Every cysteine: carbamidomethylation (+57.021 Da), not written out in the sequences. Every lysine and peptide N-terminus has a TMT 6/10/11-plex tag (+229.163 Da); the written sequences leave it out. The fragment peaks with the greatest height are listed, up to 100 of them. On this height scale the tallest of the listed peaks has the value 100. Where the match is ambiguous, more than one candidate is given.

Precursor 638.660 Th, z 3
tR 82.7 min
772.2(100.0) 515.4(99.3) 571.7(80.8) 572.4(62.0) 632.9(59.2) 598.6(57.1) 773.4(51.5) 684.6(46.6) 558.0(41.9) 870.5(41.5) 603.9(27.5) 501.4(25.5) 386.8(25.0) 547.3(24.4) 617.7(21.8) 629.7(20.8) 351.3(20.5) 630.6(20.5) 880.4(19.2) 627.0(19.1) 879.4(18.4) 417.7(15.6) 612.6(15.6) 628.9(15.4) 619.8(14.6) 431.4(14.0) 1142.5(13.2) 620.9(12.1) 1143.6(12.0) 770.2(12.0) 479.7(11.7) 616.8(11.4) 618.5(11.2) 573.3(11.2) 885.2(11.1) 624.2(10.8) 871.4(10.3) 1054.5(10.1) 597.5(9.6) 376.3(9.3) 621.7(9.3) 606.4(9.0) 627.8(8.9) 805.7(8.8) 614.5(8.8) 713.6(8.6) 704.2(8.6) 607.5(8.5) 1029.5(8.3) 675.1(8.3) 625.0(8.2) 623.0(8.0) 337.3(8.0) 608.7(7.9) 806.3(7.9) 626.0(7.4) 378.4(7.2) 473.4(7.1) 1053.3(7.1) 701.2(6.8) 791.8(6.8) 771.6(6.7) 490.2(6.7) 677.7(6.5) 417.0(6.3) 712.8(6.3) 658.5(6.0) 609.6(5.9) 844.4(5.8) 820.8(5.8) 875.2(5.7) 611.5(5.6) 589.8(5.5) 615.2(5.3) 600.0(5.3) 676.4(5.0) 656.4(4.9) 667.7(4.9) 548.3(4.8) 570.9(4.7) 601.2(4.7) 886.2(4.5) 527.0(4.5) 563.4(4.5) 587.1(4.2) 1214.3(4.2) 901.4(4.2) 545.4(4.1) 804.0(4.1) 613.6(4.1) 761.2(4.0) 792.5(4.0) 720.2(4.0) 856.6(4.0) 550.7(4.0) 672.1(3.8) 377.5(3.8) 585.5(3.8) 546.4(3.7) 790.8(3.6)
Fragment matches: 490.2 y3, 547.3 y4, 772.2 y6, 386.8 y6++, 572.4 b2, 351.3 b3++, 431.4 b4++, 479.7 b5++, 1029.5 b6, 515.4 b6++, 1142.5 b7, 571.7 b7++, 684.6 b9++, 870.5 b12++, 844.4 b4-NH3, 632.9 p-H2O+++, 548.3 y4 M+1, 573.3 b2 M+1, 773.4 y6 M+1, 1143.6 b7 M+1
Candidate: RWECPALPQGWER (99%)
Modified residues: only the fixed ones
Elemental formula: C83[13C]4H129N24[15N]O22S
Intensity explained: 47%
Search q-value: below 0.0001
Source protein: Methyl-CpG-binding domain protein 3 (Mbd3, Q9Z2D8)
Position in protein: 5-17
Organism: Mus musculus
Measured neutral mass: 1912.958 Da

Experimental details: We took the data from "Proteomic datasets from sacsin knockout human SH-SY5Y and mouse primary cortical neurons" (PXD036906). Organism(s): Mus musculus. The protein sample was treated with trypsin for digestion. How were the ions fragmented? By CID. Fragment m/z values are accurate only to about 0.5.